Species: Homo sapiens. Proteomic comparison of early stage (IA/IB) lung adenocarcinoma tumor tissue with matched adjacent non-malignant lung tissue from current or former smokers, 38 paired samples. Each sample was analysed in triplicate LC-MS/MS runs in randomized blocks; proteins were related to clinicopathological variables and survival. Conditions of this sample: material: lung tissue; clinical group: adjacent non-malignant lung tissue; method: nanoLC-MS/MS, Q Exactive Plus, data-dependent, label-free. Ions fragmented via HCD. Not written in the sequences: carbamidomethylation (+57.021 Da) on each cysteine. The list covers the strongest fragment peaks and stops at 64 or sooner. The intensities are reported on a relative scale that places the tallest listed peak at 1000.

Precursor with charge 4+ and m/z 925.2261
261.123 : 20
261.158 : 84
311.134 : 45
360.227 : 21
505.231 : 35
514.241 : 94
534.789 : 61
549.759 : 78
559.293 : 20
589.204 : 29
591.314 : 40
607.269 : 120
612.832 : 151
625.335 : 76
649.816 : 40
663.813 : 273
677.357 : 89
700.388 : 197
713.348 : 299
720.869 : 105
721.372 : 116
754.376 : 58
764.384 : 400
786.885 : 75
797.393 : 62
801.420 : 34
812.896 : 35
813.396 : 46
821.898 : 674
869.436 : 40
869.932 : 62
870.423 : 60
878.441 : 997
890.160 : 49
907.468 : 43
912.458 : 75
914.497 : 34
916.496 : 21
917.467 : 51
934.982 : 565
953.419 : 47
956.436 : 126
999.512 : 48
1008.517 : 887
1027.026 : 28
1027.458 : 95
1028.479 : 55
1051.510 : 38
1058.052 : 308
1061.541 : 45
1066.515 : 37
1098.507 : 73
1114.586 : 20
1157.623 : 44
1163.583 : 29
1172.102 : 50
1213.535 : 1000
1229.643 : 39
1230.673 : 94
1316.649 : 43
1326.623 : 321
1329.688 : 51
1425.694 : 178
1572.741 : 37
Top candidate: TRYPPPAVESDAADIVFLIDSSEGVRPDGFAHIR (confidence 90%)
Chemical formula: C165H253N45O52; Calculated mass: 3696.8536 Da; Source protein: Collagen alpha-3(VI) chain (COL6A3, P12111)
Fragment matches: 261.123 = YP internal; 261.158 = FL internal; 360.227 = IVF internal; 534.789 = y9++; 591.314 = PPPAVE internal; 612.832 = y11++; 677.357 = y12++; 700.388 = y6; 720.869 = y13++; 721.372 = y13++ M+1; 764.384 = y14++; 812.896 = y15-H2O++; 813.396 = y15-H2O++ M+1; 821.898 = y15++; 869.436 = y16-H2O++; 869.932 = y16-NH3++; 878.441 = y16++; 912.458 = y8; 934.982 = y17++; 999.512 = y18-H2O++; 1008.517 = y18++; 1058.052 = y19++; 1114.586 = y20++; 1163.583 = y21-NH3++; 1172.102 = y21++